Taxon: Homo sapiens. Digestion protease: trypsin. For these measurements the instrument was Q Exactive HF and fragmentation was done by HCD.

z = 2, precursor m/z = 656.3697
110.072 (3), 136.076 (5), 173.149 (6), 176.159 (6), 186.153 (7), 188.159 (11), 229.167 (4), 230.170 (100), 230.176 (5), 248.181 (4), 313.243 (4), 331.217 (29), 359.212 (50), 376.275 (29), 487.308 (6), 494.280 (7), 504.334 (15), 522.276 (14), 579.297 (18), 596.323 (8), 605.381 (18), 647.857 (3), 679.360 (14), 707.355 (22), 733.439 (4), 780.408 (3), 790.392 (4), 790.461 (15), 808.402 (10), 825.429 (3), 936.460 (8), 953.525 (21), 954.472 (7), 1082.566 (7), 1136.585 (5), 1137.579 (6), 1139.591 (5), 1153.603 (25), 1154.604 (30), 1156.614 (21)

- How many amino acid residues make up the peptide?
  7 amino acid residues.

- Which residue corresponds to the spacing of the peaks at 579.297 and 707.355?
  The step is 128.058; glutamine (Q) has residue mass 128.059 and matches it.

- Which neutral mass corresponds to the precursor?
  1310.725 Da, which is the difference m/z − 1.00728 multiplied by 2.

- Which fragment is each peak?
  376.275  y1
504.334  y2
605.381  y3
733.439  y4
790.461  y5
953.525  y6
359.212  b1
522.276  b2
579.297  b3
707.355  b4
808.402  b5
936.460  b6
487.308  y2-NH3
790.392  b5-H2O
331.217  a1
494.280  a2
679.360  a4
780.408  a5
647.857  parent-NH3(2+)
136.076  immonium Y
230.170  whole tag

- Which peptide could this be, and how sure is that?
  [TMT6plex]-EYGQTQK[TMT6plex]
How sure: 0.99
Could also be: n/a

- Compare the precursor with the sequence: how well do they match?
  The error is +0.9 ppm relative to the theoretical m/z of 656.3691.